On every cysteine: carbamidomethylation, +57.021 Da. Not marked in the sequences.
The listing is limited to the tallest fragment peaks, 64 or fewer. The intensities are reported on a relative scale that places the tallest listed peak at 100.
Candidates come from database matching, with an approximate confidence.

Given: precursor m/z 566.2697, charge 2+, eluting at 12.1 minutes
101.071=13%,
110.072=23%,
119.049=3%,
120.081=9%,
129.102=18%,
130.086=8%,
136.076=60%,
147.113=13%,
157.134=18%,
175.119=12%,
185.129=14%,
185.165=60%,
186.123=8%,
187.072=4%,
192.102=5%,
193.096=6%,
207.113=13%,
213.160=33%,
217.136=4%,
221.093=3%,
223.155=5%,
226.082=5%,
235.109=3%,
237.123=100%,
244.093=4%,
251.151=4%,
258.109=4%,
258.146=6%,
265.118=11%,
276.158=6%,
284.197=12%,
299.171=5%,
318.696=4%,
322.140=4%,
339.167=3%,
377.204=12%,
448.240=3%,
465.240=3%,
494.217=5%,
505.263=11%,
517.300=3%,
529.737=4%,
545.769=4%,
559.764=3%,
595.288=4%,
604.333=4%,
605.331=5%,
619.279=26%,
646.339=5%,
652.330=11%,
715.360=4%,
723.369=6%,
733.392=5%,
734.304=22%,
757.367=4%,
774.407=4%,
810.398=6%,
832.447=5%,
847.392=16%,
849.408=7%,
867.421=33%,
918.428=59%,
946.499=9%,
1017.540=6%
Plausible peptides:
- TYGSAFGATEK | 99%
Chemical formula: C50H74N12O18 | Theoretical neutral mass: 1130.5244 Da | Mass error: +0.4 ppm | Source protein: Uncharacterized protein YMR315W (YMR315W, Q04869) | Residues: 235-245 | Peptide ends: one end was not made by the enzyme
Ion assignments:
y1 147.11
y2 276.16
y3 377.20
y4 448.24
y5 505.26
y6 652.33
y7 723.37
y8 810.40
y9 867.42
b2 265.12
b3 322.14
y1-H2O 129.10
y1-NH3 130.09
y2-H2O 258.15
y9-H2O 849.41
a2 237.12
imm. F 120.08
imm. Y 136.08

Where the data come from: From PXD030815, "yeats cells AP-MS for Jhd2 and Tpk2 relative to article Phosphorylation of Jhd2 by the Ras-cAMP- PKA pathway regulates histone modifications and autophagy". The biological source of the sample is Saccharomyces cerevisiae. Experimental condition: material: affinity-purified protein complexes from cell lysate; medium: YPD rich medium; time: grown to OD600 1.0; extract: anti-FLAG or IgG bead affinity purification, on-bead trypsin digest. For digestion, trypsin was used. Instrument used: Q Exactive HF. Fragmentation used: HCD.